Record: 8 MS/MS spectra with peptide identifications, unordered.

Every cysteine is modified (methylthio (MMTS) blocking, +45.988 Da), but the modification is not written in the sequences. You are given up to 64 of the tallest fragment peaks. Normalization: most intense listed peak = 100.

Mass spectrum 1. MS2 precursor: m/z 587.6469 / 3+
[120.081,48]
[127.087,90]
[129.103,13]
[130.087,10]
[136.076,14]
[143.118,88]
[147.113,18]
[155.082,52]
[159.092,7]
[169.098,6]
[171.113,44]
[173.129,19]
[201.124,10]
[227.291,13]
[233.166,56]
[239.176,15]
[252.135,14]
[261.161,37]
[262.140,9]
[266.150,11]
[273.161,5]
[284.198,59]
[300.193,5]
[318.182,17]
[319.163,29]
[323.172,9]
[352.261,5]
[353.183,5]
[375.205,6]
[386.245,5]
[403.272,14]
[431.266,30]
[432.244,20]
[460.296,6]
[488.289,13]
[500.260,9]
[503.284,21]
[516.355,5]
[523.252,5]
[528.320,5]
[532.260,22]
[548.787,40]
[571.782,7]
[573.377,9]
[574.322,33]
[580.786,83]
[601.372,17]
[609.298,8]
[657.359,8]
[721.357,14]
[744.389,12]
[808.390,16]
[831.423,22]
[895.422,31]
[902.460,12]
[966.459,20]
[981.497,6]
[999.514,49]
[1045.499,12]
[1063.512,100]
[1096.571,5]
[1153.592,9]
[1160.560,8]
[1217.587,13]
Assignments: F immonium 120.081 | int. GP-CO 127.087 | y1-H2O 129.103 | y1-NH3 130.087 | a2 143.118 | y1 147.113 | int. GP 155.082 | int. PA 169.098 | b2 171.113 | int. IF-CO 233.166 | int. GPP 252.135 | int. IF 261.161 | y2 262.140 | int. PPA 266.150 | b3 284.198 | int. FLG 318.182 | y3 319.163 | int. GPPA 323.172 | int. PPAS 353.183 | a4 403.272 | b4 431.266 | y4 432.244 | y11-CH4SO(2+) 500.260 | y5 503.284 | y11-H2O(2+) 523.252 | y11(2+) 532.260 | y12-CH4SO(2+) 548.787 | y12-H2O(2+) 571.782 | a6 573.377 | y6 574.322 | y12(2+) 580.786 | b6 601.372 | y13(2+) 609.298 | y7-CH4SO 657.359 | y7 721.357 | y8-CH4SO 744.389 | y8 808.390 | y9-CH4SO 831.423 | y9 895.422 | y10-CH4SO 902.460 | y10 966.459 | y11-CH4SO 999.514 | y11-H2O 1045.499 | y11 1063.512 | y12-CH4SO 1096.571 | y13-CH4SO 1153.592 | y12 1160.560 | y13 1217.587
Possible sequences: {"GIIFLGPPASSM(ox)AALGDK": "high, 99%"}
Backbone bonds with an ion: 16 of 17

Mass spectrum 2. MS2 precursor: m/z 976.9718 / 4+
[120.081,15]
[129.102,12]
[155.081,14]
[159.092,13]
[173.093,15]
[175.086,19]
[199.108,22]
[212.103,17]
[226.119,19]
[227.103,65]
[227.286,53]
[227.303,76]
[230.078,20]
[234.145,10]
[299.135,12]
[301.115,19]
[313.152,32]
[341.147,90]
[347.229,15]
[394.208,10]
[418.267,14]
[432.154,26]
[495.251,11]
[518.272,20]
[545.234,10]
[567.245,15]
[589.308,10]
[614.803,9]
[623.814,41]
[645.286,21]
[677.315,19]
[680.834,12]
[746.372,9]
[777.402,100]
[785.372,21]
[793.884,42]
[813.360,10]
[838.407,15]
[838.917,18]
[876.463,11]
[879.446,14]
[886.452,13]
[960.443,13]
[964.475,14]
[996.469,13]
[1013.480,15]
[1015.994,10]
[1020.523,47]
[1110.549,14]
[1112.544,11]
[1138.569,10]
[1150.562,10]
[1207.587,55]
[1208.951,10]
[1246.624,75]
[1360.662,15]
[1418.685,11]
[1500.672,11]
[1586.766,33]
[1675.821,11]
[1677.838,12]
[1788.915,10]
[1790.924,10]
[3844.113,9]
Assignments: y1-H2O 129.102 | b2-H2O 155.081 | W immonium 159.092 | b2 173.093 | int. TP 199.108 | int. PN 212.103 | b3-H2O 226.119 | int. PE 227.103 | int. ND 230.078 | y2 234.145 | int. PNS 299.135 | int. AND 301.115 | b4-H2O 313.152 | int. PEN 341.147 | y3 347.229 | y4 418.267 | int. MAND 432.154 | int. PENPE 567.245 | y12-H2O(2+) 614.803 | y12(2+) 623.814 | int. PQHWQ 677.315 | y13(2+) 680.834 | y7 777.402 | y15-NH3(2+) 785.372 | y15(2+) 793.884 | b16(2+) 838.407 | y8 876.463 | b17-NH3(2+) 886.452 | y10 1020.523 | b11 1207.587 | y12 1246.624 | y13 1360.662 | b13 1418.685 | y15 1586.766 | b16 1675.821 | b17 1788.915
Possible sequences: {"ATASVTPQHWQPNSGLLMANDVPENPEGSVPCIALSK": "fairly high, 90%"}
Backbone bonds with an ion: 14 of 36

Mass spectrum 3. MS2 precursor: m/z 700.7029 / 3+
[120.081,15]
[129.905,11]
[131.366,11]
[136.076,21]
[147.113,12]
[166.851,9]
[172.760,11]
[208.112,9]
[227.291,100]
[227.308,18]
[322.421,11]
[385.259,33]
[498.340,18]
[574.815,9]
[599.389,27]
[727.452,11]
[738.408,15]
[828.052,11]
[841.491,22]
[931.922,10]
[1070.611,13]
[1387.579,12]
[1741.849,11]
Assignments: Y immonium 136.076 | y3 385.259 | y4 498.340 | y5 599.389 | y6 727.452 | b7 738.408 | y7 841.491 | y10 1070.611
Possible sequences: {"LGPEDLIYEASANQTLPLR": "fairly high, 90%"}
Backbone bonds with an ion: 7 of 18

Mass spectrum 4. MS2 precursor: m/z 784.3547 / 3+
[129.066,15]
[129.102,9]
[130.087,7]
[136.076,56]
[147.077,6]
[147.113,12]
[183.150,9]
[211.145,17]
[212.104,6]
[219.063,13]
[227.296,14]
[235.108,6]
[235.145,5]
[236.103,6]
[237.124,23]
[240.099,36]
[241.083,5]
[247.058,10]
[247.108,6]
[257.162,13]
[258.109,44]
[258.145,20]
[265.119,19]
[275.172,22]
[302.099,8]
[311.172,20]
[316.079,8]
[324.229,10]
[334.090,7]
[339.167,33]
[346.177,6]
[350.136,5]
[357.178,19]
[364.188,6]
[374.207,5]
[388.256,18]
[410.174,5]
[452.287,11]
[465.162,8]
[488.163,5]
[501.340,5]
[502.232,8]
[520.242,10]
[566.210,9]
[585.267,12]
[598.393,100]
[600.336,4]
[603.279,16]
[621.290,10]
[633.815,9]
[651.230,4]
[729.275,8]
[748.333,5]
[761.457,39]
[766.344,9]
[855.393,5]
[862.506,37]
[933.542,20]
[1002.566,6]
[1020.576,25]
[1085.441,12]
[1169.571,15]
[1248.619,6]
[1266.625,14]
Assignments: y1-H2O 129.102 | y1-NH3 130.087 | Y immonium 136.076 | y1 147.113 | int. PL-CO 183.150 | int. PL 211.145 | int. PC-CO 219.063 | int. YA 235.108 | int. YT-CO 237.124 | b2-H2O 240.099 | b2-NH3 241.083 | int. PC 247.058 | int. YT-H2O 247.108 | y2-H2O 257.162 | b2 258.109 | y2-NH3 258.145 | int. YT 265.119 | y2 275.172 | int. ADD 302.099 | int. PCS-H2O 316.079 | int. PLI 324.229 | int. PCS 334.090 | b3-H2O 339.167 | int. VYT-H2O 346.177 | int. YAD 350.136 | b3 357.178 | int. VYT 364.188 | int. YPL 374.207 | y3 388.256 | int. PLIQ 452.287 | int. YADD 465.162 | y4 501.340 | b4-H2O 502.232 | b4 520.242 | y5 598.393 | b5-H2O 603.279 | b5 621.290 | y11(2+) 633.815 | y6 761.457 | b6-H2O 766.344 | b7 855.393 | y7 862.506 | y8 933.542 | y9-H2O 1002.566 | y9 1020.576 | b9 1085.441 | y10 1169.571 | y11-H2O 1248.619 | y11 1266.625
Possible sequences: {"EQVYTYADDPCSATYPLIQK": "high, 99%"}
Backbone bonds with an ion: 16 of 19

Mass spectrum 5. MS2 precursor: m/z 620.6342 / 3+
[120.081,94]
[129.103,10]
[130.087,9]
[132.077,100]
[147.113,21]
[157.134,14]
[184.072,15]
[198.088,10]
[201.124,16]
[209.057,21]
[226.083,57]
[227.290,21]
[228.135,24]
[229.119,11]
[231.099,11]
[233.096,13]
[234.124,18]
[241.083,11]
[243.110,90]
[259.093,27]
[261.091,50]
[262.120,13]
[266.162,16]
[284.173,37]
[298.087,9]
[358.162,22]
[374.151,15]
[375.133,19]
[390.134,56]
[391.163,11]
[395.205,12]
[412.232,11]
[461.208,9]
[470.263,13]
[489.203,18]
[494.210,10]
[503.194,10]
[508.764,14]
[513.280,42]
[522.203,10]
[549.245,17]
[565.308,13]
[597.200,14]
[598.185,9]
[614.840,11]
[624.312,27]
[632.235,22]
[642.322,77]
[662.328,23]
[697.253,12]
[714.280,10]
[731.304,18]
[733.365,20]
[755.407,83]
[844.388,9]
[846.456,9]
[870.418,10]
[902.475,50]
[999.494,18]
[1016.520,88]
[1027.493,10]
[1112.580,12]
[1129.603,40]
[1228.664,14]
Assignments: F immonium 120.081 | y1-H2O 129.103 | y1-NH3 130.087 | y1 147.113 | int. EV-CO 201.124 | b2-NH3 226.083 | int. IN 228.135 | int. EV 229.119 | int. ET 231.099 | int. ME-CO 233.096 | int. NF-CO 234.124 | int. EE-H2O 241.083 | b2 243.110 | int. EE 259.093 | int. ME 261.091 | int. NF 262.120 | y2-H2O 266.162 | y2 284.173 | int. EEV 358.162 | b3 374.151 | int. MEE 390.134 | y3-NH3 395.205 | y3 412.232 | int. MEEV 489.203 | b4 503.194 | y8(2+) 508.764 | y4 513.280 | y9(2+) 565.308 | y10(2+) 614.840 | y5-H2O 624.312 | b5 632.235 | y5 642.322 | b6-NH3 714.280 | b6 731.304 | y6 755.407 | b7 844.388 | y7 902.475 | y8-NH3 999.494 | y8 1016.520 | y9-NH3 1112.580 | y9 1129.603 | y10 1228.664
Possible sequences: {"NQMEEVINFLETQHK": "high, 99%"}
Backbone bonds with an ion: 13 of 14

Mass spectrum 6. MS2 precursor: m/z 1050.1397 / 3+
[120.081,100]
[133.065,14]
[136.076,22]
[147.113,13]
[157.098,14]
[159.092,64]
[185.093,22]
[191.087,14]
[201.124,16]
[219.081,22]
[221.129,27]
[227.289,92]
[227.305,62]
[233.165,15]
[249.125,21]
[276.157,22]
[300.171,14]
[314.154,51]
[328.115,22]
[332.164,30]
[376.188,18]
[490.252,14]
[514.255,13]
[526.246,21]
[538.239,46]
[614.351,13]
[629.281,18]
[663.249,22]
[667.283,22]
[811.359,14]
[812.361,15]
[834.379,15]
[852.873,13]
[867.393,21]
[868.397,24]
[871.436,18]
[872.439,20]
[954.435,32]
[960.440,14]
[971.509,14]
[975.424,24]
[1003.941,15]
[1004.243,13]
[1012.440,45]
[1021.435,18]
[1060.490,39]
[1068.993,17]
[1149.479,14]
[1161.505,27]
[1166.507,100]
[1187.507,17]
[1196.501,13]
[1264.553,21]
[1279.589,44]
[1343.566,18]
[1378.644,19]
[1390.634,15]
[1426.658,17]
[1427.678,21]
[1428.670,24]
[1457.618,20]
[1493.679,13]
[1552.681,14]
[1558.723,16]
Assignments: F immonium 120.081 | Y immonium 136.076 | y1 147.113 | int. PS-CO 157.098 | W immonium 159.092 | int. PS 185.093 | a2 191.087 | int. SL 201.124 | b2 219.081 | int. TF-CO 221.129 | int. TF 249.125 | y2 276.157 | int. LW 300.171 | b3-H2O 314.154 | b3 332.164 | int. FLD 376.188 | int. PSSLE 514.255 | y9(2+) 526.246 | y4 538.239 | int. PSSLEC 663.249 | y5 667.283 | b13(2+) 811.359 | b14-H2O(2+) 852.873 | y7 867.393 | y7+i 868.397 | y8 954.435 | b8 1060.490 | y10-NH3 1149.479 | y10 1166.507 | b10 1264.553 | y11 1279.589 | y12 1426.658 | b12-CH4SO 1428.670
Possible sequences: {"MSLWYEHLGM(ox)LDETFLDPSSLECIEK": "high, 99%"}
Backbone bonds with an ion: 15 of 25

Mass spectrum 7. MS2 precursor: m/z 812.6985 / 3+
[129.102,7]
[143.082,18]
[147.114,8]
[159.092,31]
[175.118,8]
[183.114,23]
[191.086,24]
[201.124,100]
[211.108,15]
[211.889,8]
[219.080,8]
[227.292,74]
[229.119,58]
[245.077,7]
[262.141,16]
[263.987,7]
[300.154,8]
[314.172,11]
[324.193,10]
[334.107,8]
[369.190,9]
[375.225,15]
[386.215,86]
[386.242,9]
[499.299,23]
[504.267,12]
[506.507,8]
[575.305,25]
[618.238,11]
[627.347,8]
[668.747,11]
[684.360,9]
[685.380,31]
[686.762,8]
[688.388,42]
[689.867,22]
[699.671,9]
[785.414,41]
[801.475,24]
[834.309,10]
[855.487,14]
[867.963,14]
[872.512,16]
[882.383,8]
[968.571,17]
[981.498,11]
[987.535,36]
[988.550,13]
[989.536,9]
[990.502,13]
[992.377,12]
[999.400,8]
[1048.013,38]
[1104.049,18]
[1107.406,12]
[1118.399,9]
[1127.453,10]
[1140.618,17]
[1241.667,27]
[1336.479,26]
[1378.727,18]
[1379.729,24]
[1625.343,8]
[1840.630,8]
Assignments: y1-H2O 129.102 | y1 147.114 | a2 191.086 | b2 219.080 | y2 262.141 | int. LDA 300.154 | int. LAE 314.172 | b3 334.107 | y3 375.225 | y4 504.267 | y5 575.305 | b5 618.238 | b12(2+) 668.747 | y6 688.388 | y7 801.475 | b7 834.309 | y8-NH3 855.487 | y8 872.512 | y9 987.535 | b9 992.377 | b10 1107.406 | b12 1336.479
Possible sequences: {"SMDFHTDSADNDLDAILAEIDK": "high, 99%"}
Backbone bonds with an ion: 16 of 21

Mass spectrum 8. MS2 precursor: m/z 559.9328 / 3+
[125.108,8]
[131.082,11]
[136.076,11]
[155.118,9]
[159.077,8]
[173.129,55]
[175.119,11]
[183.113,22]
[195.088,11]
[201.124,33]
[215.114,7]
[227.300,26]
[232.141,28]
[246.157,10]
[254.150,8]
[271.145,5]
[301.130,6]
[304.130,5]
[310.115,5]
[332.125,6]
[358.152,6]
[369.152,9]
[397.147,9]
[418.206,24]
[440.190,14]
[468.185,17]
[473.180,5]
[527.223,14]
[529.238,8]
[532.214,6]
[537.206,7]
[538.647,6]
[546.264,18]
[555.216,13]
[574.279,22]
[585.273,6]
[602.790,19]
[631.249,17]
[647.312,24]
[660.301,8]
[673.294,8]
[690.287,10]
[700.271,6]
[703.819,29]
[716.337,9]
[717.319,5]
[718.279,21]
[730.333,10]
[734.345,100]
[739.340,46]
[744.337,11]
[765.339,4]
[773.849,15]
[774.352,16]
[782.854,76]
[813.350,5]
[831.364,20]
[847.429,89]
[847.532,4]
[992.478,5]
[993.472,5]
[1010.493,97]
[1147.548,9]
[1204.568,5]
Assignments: int. SA-CO 131.082 | Y immonium 136.076 | int. SA 159.077 | a2 173.129 | y1 175.119 | b2-H2O 183.113 | int. GH 195.088 | b2 201.124 | y2-NH3 215.114 | y2 232.141 | b3-H2O 254.150 | int. HY 301.130 | int. DGH 310.115 | int. GHY 358.152 | int. SDGH 397.147 | y4 418.206 | int. DGHY 473.180 | y5-NH3 529.238 | y5 546.264 | y10(2+) 574.279 | y11(2+) 602.790 | y6 647.312 | y12(2+) 660.301 | y13(2+) 703.819 | y7-H2O 716.337 | y7-NH3 717.319 | y14-H2O(2+) 730.333 | y7 734.345 | y14(2+) 739.340 | y15-H2O(2+) 773.849 | y15-H2O(2+)+i 774.352 | y15(2+) 782.854 | b8-H2O 813.350 | b8 831.364 | y8 847.429 | y9-H2O 992.478 | y9-NH3 993.472 | y9 1010.493 | y10 1147.548 | y11 1204.568
Possible sequences: {"LSASDGHYISTQGEGR": "high, 99%"}
Backbone bonds with an ion: 14 of 15

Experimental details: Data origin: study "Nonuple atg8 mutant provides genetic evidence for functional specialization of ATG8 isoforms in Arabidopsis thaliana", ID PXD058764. The sample is from Arabidopsis thaliana. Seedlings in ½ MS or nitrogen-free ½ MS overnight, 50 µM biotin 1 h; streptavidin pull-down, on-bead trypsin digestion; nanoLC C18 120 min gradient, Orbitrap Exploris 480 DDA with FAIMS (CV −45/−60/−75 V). Experimental condition: strain: Col-0; material: seedlings, 7-day-old; extract: streptavidin pull-down of biotinylated proteins, on-bead trypsin digest. The enzyme used for digestion was trypsin. Fragmentation: HCD; instrument: Orbitrap Exploris 480.